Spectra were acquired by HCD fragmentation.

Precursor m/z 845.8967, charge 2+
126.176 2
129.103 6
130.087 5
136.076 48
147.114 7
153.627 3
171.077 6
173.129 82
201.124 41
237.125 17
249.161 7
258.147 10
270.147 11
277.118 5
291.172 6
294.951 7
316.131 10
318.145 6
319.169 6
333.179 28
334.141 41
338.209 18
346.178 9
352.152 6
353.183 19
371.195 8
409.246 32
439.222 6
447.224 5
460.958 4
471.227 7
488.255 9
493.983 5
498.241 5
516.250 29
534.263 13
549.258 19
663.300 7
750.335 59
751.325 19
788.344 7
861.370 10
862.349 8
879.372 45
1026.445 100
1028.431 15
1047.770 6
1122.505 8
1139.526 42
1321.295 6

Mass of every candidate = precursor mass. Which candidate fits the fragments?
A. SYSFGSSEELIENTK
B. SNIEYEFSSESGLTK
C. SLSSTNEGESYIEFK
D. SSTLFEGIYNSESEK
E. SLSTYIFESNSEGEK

The peptide is SLSTYIFESNSEGEK (E). Tally of matched b and y ions: 2 for A, 1 for B, 2 for C, 1 for D and 9 for E.

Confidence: 0.99
Peak annotations: y1-H2O+ 129.103; y1-NH3+ 130.087; imm. Y 136.076; y1+ 147.114; a2+ 173.129; b2+ 201.124; y2-H2O+ 258.147; b3-H2O+ 270.147; internal FE 277.118; y3+ 333.179; internal STY-H2O 334.141; internal STY 352.152; b4-H2O+ 371.195; b5-H2O+ 534.263; y5+ 549.258; y6+ 663.300; y7+ 750.335; y8-H2O+ 861.370; y8-NH3+ 862.349; y8+ 879.372; y9+ 1026.445; y10-NH3+ 1122.505; y10+ 1139.526